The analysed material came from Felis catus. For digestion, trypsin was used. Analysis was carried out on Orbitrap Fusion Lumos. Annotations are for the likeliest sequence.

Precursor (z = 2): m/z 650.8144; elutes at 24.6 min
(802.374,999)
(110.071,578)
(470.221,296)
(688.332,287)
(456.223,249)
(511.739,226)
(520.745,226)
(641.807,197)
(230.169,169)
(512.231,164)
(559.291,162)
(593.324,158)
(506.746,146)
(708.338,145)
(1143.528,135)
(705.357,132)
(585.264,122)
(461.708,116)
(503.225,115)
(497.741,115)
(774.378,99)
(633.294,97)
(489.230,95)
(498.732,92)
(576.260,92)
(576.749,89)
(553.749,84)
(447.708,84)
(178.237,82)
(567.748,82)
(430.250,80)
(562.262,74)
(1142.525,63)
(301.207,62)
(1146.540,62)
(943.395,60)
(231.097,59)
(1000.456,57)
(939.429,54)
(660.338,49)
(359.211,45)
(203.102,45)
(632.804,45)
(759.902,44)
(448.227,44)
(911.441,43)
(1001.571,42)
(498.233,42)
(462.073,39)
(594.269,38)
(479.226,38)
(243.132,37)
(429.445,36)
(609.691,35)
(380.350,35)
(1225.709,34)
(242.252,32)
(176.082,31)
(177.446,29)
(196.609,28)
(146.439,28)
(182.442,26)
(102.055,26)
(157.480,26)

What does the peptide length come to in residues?
Its length is 9 residues.

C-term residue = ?
Residue: leucine or isoleucine (L/I).

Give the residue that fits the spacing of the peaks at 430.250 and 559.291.
The separation is 129.041, consistent with glutamate (E) at residue mass 129.043.

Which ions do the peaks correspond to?
359.21 b1+; 430.25 b2+; 559.29 b3+; 688.33 b4+; 802.37 b5+; 939.43 b6+; 470.22 b6++; 520.75 b7++; 585.26 b8++; 243.13 y2-H2O+; 461.71 b6-NH3++; 511.74 b7-H2O++; 512.23 b7-NH3++; 576.26 b8-H2O++; 576.75 b8-NH3++; 660.34 a4+; 774.38 a5+; 911.44 a6+; 641.81 precursor-H2O++; 203.10 int TE-CO; 231.10 int TE; 102.06 immonium E; 110.07 immonium H; 230.17 tag ion

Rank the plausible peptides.
- (tmt)-EAEENHTEL, probability 0.99